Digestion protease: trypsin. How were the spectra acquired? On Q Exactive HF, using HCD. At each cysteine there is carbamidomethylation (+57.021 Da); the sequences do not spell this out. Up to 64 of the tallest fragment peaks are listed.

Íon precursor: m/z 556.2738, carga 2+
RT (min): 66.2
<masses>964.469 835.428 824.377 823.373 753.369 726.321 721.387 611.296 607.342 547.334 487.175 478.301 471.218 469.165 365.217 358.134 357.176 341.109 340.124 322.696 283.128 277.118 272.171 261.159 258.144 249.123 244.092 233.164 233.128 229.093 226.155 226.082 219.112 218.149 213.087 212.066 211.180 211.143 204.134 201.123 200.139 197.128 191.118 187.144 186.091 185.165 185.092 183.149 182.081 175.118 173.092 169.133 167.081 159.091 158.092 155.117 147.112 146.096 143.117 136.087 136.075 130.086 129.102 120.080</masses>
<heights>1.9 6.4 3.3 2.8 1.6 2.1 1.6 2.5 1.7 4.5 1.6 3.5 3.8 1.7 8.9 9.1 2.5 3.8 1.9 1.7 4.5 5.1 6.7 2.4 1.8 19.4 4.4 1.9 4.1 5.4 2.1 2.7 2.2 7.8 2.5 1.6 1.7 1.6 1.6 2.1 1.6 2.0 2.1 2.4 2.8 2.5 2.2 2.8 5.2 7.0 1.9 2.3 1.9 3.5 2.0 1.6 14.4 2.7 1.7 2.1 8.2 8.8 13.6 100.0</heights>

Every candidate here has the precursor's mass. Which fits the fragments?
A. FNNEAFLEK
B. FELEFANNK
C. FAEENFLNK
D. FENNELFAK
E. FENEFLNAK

The answer is D.

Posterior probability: 99%
Annotation: immonium F = 120.08, a(2) = 249.12, y(1) = 147.11, y(1)-18 = 129.10, internal-ENN = 358.13, y(3) = 365.22, y(1)-17 = 130.09, y(2) = 218.15, y(7) = 835.43, internal-NN = 229.09, b(2) = 277.12, internal-EN = 244.09, internal-NNEL = 471.22, y(4) = 478.30, internal-EN-18 = 226.08, internal-NEL = 357.18, internal-LF = 261.16, internal-FA = 219.11, y(2)-17 = 201.12, internal-FA-28 = 191.12, internal-ENN-18 = 340.12, y(8) = 964.47, internal-LF-28 = 233.16, y(5) = 607.34, y(2)-18 = 200.14, y(6) = 721.39, internal-ENNE = 487.18